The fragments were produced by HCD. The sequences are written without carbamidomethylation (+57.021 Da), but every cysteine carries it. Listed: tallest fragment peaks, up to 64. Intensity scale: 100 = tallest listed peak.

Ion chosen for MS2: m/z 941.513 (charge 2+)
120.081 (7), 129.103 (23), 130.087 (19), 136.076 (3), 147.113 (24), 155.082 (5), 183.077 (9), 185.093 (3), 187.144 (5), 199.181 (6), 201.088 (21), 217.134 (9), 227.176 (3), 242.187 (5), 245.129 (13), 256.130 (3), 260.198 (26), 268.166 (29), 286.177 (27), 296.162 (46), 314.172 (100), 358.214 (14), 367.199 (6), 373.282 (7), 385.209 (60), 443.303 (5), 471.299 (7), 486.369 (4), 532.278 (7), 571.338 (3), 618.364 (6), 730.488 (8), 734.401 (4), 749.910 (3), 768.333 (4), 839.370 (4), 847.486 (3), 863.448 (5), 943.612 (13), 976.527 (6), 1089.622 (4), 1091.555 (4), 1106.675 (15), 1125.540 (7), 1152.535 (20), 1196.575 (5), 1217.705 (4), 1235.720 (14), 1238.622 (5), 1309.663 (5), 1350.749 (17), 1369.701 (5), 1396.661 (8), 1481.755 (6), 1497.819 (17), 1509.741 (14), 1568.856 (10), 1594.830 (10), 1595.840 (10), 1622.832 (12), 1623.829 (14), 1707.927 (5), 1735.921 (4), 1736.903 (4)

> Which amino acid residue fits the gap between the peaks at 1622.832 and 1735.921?
Difference 113.089, in line with leucine or isoleucine (L/I) (residue mass 113.084).

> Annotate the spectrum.
immonium F 120.081, y1-H2O 129.103, y1-NH3 130.087, immonium Y 136.076, y1 147.113, b2-H2O 183.077, internal-LI-CO 199.181, b2 201.088, internal-PF-CO 217.134, internal-LI 227.176, y2-H2O 242.187, internal-PF 245.129, y2 260.198, a3 286.177, b3-H2O 296.162, b3 314.172, internal-PFL 358.214, b4-H2O 367.199, y3 373.282, b4 385.209, internal-PFLI 471.299, y4 486.369, b5 532.278, y10^2+ 618.364, y6 730.488, y8 943.612, y9 1106.675, b10 1152.535, y10-H2O 1217.705, y10 1235.720, y11 1350.749, b12 1396.661, a13 1481.755, y12 1497.819, b13 1509.741, y13 1568.856, a14 1594.830, a14 isotope 1595.840, b14 1622.832, b14 isotope 1623.829, a15 1707.927, b15 1735.921

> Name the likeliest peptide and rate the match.
(ac)-GTLAFDEYGRPFLIIK, probability 99%

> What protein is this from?
T-complex protein 1 subunit epsilon (CCT5, P48643), residues 5 to 20.

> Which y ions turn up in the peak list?
y1, y2, y3, y4, y6, y8, y9, y10, y11, y12 and y13.

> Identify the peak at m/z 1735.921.
The m/z 1735.921 peak is b15, meaning the first 15 residues (GTLAFDEYGRPFLII), charge 1+.